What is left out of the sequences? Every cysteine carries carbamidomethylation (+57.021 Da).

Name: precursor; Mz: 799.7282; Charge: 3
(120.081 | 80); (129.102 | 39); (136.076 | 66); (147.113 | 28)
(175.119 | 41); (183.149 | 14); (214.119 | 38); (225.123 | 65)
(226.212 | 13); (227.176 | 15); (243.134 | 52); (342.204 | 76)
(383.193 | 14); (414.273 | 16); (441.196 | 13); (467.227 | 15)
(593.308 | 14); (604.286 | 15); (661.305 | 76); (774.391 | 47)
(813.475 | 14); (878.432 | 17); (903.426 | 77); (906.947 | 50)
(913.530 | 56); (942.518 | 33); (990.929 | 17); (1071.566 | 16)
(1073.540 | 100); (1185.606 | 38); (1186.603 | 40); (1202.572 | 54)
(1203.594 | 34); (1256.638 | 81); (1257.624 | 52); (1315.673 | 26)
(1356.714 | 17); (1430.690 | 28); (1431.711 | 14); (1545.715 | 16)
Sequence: VNNSGLGPLDDLEGIEIGHYER
ID confidence: 0.99
Alternatives: nothing close
Modifications: none
Chemical formula: C103H161N29O37
Theoretical neutral mass: 2396.1608 Da
Bond coverage: 14 of 21
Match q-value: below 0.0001
Protein: Gamma-glutamylcyclotransferase family protein (LOC101250297, A0A3Q7G5Y5)
Species: Solanum lycopersicum
Order taken from the database: V1-N2, N3-L6, P8-L9, G14-I15, Y20-E21
Peak annotations:
| m/z | ion |
|---|---|
| 136.076 | imm. Y |
| 175.119 | y1 |
| 214.119 | b2 |
| 225.123 | internal LE-H2O |
| 243.134 | internal LE |
| 383.193 | internal GPLD |
| 441.196 | internal PLDD |
| 467.227 | y3 |
| 604.286 | y4 |
| 661.305 | y5 |
| 774.391 | y6 |
| 878.432 | y15 2+ |
| 903.426 | y7 |
| 906.947 | y16 2+ |
| 1073.540 | y9 |
| 1202.572 | y10 |
| 1315.673 | y11 |
| 1430.690 | y12 |
| 1545.715 | y13 |

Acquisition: Sample origin: Solanum lycopersicum. Recorded for this sample: strain: Micro-Tom; material: stamens from 10 mm floral buds. Digest: trypsin. The spectra were recorded on Q Exactive.